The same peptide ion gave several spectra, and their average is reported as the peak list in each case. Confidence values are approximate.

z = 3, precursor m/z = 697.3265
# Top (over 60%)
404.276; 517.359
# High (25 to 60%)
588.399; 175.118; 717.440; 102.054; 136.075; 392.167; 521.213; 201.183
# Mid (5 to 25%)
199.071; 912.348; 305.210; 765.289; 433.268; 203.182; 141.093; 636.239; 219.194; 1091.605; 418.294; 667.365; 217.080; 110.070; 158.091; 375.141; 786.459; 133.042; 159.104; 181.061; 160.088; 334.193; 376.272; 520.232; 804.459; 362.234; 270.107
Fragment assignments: 175.118 (y1 +R) | 392.167 (y3 +C[+57.0215]G) | 521.213 (y4 +Q[+0.9840]) | 636.239 (y5 +D) | 765.289 (y6 +E) | 912.348 (y7 +F) | 404.276 (b1 +[+304.2054]-V) | 517.359 (b2 +L) | 588.399 (b3 +A) | 717.440 (b4 +E) | 804.459 (b5 +S) | 158.091 (y1-NH3) | 375.141 (y3-NH3) | 786.459 (b5-H2O) | 376.272 (a1) | 199.071 (internal-ES-H2O) | 217.080 (internal-ES) | 102.054 (imm. E) | 133.042 (imm. C(cam)) | 305.210 (tag ion)
Interpretation: [+304.2054]-VLAESESSAFEDQ[+0.9840]C[+57.0215]GR
Est. probability: 99%
Other possibilities: none
Mods: an iTRAQ 8-plex tag on the N-terminus, deamidation on Q13 and carbamidomethylation on C14
Calculated mass: 2088.9577 Da
Organism: Arabidopsis thaliana
Order not fixed by the main ion series: E6-A9, C14-G15

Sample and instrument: Sample: Arabidopsis thaliana. The technique used to fragment the peptides was HCD.